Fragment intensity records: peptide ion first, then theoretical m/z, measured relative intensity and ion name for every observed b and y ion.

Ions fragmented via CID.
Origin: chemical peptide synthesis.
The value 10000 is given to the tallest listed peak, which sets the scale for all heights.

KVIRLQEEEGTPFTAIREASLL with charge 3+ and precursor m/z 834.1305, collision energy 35
mass=1527.817;height=169[b13] mass=1504.801;height=340[y14] mass=1375.758;height=1227[y13] mass=1318.737;height=834[y12] mass=1283.695;height=5006[b11] mass=1217.689;height=6306[y11]
mass=1186.645;height=3336[y21²⁺] mass=1185.145;height=5566[b21²⁺] mass=1182.648;height=4713[b10] mass=1137.110;height=1450[y20²⁺] mass=1128.603;height=6104[b20²⁺] mass=1125.626;height=1556[b9]
mass=1120.636;height=3618[y10] mass=1080.568;height=999[y19²⁺] mass=1049.568;height=2041[b18²⁺] mass=1002.518;height=740[y18²⁺] mass=996.584;height=953[b8] mass=985.047;height=1396[b17²⁺]
mass=973.568;height=5385[y9] mass=945.976;height=541[y17²⁺] mass=906.996;height=2125[b16²⁺] mass=872.520;height=4538[y8] mass=867.541;height=443[b7] mass=850.454;height=982[b15²⁺]
mass=817.425;height=3679[y15²⁺] mass=764.412;height=4673[b13²⁺] mass=752.904;height=10000[y14²⁺] mass=738.498;height=1656[b6] mass=690.878;height=884[b12²⁺] mass=688.399;height=1881[y6]
mass=688.383;height=1881[y13²⁺] mass=659.872;height=2124[y12²⁺] mass=642.351;height=6514[b11²⁺] mass=610.440;height=2405[b5] mass=609.348;height=6147[y11²⁺] mass=532.298;height=995[y5]
mass=498.795;height=289[b8²⁺] mass=497.356;height=815[b4] mass=487.287;height=1183[y9²⁺] mass=434.274;height=541[b7²⁺] mass=401.245;height=976[y7²⁺] mass=344.703;height=162[y6²⁺]
mass=341.255;height=461[b3] mass=332.218;height=424[y3] mass=305.724;height=221[b5²⁺] mass=245.186;height=615[y2]

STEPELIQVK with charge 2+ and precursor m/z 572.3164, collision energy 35
mass=1056.594;height=3[y9] mass=997.520;height=438[b9] mass=955.546;height=1266[y8] mass=898.452;height=251[b8] mass=826.503;height=10000[y7] mass=770.393;height=640[b7]
mass=729.451;height=189[y6] mass=657.309;height=406[b6] mass=600.408;height=292[y5] mass=544.225;height=101[b5] mass=528.800;height=111[y9²⁺] mass=487.324;height=903[y4]
mass=478.277;height=1416[y8²⁺] mass=415.182;height=53[b4] mass=413.755;height=1648[y7²⁺] mass=374.240;height=1410[y3] mass=365.229;height=33[y6²⁺] mass=318.130;height=848[b3]
mass=246.181;height=175[y2] mass=189.087;height=296[b2]

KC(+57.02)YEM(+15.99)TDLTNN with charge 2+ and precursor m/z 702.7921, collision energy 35
mass=1276.482;height=120[y10] mass=1272.524;height=1277[b10] mass=1158.481;height=6504[b9] mass=1116.451;height=299[y9] mass=1057.433;height=10000[b8] mass=953.388;height=651[y8]
mass=944.349;height=3611[b7] mass=829.322;height=2317[b6] mass=824.345;height=970[y7] mass=728.274;height=2197[b5] mass=677.310;height=2007[y6] mass=636.765;height=3931[b10²⁺]
mass=581.239;height=1627[b4] mass=579.744;height=2844[b9²⁺] mass=576.262;height=894[y5] mass=529.220;height=840[b8²⁺] mass=472.678;height=233[b7²⁺] mass=461.235;height=1130[y4]
mass=452.196;height=738[b3] mass=415.165;height=36[b6²⁺] mass=348.151;height=2346[y3] mass=289.133;height=228[b2] mass=247.104;height=1489[y2]

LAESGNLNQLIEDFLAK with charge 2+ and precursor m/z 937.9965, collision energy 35
mass=1728.880;height=492[b16] mass=1690.865;height=148[y15] mass=1657.843;height=1148[b15] mass=1561.822;height=1647[y14] mass=1544.759;height=967[b14] mass=1474.790;height=2113[y13]
mass=1417.769;height=1581[y12] mass=1397.691;height=1071[b13] mass=1303.726;height=2991[y11] mass=1282.664;height=959[b12] mass=1190.642;height=10000[y10] mass=1153.621;height=2815[b11]
mass=1076.599;height=3462[y9] mass=1040.537;height=1261[b10] mass=948.540;height=3120[y8] mass=927.453;height=789[b9] mass=881.455;height=1678[y16²⁺] mass=845.936;height=3210[y15²⁺]
mass=835.456;height=4971[y7] mass=799.394;height=886[b8] mass=781.415;height=1599[y14²⁺] mass=737.899;height=319[y13²⁺] mass=722.372;height=7266[y6] mass=709.388;height=232[y12²⁺]
mass=685.352;height=1438[b7] mass=652.366;height=289[y11²⁺] mass=593.329;height=1993[y5] mass=572.267;height=356[b6] mass=478.302;height=1432[y4] mass=458.225;height=305[b5]
mass=401.203;height=319[b4] mass=331.234;height=643[y3] mass=314.171;height=198[b3]